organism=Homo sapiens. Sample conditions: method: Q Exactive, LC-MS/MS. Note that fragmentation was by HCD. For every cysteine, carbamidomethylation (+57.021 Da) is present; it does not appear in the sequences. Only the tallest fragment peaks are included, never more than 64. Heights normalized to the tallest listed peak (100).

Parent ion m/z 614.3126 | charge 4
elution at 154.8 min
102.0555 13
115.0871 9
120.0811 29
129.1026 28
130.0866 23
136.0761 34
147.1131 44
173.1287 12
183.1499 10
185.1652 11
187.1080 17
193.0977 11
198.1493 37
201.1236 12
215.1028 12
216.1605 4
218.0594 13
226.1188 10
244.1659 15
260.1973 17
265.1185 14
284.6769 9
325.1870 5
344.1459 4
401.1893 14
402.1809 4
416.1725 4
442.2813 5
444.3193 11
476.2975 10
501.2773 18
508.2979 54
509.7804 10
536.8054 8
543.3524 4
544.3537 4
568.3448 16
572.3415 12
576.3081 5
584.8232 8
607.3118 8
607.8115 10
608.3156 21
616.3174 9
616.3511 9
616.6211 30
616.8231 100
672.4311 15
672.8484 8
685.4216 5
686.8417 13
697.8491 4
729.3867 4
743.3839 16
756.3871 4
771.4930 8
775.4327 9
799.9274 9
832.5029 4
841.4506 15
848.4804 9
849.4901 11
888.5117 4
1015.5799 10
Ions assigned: y1 +K at 147.1131; y2 +I at 260.1973; y4 +AL at 444.3193; y6 +LD at 672.4311; y7 +V at 771.4930; y9 +PM[+15.9949] at 1015.5799; y9^2+ at 508.2979; y10^2+ +G at 536.8054; y11^2+ +C at 616.8231; y1-H2O at 129.1026; y1-NH3 at 130.0866; y9-CH4SO^2+ at 476.2975; y11-CH4SO^2+ at 584.8232; y11-NH3^2+ at 608.3156; y13-NH3^2+ at 729.3867; internal EVD at 344.1459; internal GPM[+15.9949]V at 401.1893; Imm-E at 102.0555; Imm-Y at 136.0761
Leading candidate: MQTYEVDLNKCGPM[+15.9949]VLDALIK - 90%
Modified residues: oxidation on M14; Calculated monoisotopic mass: 2453.2004 Da; Backbone bonds with an ion: 8 of 20; Organism: Homo sapiens; Measured neutral mass: 2453.221 Da